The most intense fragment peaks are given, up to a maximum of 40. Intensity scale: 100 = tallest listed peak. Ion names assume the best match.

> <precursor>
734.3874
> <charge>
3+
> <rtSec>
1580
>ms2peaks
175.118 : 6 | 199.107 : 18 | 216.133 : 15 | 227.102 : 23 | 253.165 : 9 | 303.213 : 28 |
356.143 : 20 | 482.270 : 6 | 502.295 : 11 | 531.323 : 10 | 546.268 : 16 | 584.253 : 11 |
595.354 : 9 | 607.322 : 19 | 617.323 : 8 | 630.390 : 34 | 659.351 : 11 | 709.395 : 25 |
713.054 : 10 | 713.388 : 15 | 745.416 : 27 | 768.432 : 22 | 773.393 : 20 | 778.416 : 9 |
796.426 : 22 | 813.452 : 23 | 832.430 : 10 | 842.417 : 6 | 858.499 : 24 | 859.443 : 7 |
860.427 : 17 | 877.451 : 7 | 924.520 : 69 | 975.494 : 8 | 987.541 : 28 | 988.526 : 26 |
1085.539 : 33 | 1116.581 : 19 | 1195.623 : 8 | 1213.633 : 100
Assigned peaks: y2 303.213, y4 531.323, y5 630.390, y6 745.416, y7 858.499, y8 987.541, y9 1116.581, y10 1213.633, y10++ 607.322, b4 546.268, b5 659.351, b6 773.393, b7 860.427, b8 988.526, y10-H2O 1195.623, b2-NH3 253.165, b4-CH4SO 482.270, b5-CH4SO 595.354, b6-CH4SO 709.395, b7-CH4SO 796.426, b7-H2O 842.417, b8-CH4SO 924.520, a7 832.430, prec-CH4SO+++ 713.054, PE-CO internal 199.107, SK internal 216.133, PE internal 227.102, PEE internal 356.143, PEELD internal 584.253, prec-CH4SO+++ iso1 713.388
Suggested sequence: LRM(+15.99)EINSKPEELDVLDRK (firm)
Molecular formula: C93H161N27O32S; Mass error: -5.4 ppm; Intensity explained: 83%; Bonds covered: 12 of 17; Observed mass: 2200.140 Da; Residues the ladder does not order: L1-E4, L15-D16, R17-K18

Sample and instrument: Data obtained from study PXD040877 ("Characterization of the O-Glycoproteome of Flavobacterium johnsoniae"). Sample organism: Flavobacterium johnsoniae UW101. Experimental condition: strain: UW101; material: soluble fraction; extract: SDS-PAGE gel bands, trypsin digest. The sample was digested using trypsin. The instrument in this experiment was Orbitrap Fusion Lumos.